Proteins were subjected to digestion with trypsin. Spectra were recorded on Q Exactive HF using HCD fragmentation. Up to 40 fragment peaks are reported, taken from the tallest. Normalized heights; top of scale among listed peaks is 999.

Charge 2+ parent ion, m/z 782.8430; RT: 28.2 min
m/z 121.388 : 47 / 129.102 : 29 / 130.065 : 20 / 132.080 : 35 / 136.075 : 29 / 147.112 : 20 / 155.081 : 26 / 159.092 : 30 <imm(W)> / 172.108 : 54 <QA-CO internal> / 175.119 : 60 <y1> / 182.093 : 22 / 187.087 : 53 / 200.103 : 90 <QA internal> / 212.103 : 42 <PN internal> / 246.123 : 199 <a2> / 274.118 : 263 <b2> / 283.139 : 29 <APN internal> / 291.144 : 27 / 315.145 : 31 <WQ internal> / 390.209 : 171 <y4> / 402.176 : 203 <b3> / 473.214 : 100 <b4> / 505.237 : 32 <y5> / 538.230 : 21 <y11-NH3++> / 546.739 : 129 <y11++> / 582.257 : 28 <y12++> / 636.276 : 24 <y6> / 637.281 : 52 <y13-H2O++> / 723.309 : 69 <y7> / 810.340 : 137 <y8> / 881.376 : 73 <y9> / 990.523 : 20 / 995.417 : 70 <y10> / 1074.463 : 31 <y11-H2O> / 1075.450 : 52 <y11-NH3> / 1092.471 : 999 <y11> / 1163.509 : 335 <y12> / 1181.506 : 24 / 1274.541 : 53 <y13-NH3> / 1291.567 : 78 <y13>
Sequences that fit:
- SWQAPNASSMDGGTR (firm)
Elemental formula: C63H97N21O24S | Mass error: -1.4 ppm | Bond coverage: 11 of 14 | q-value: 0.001 | Observed mass: 1563.671 Da | Residues whose order the peaks leave open: S1-W2, G12-T14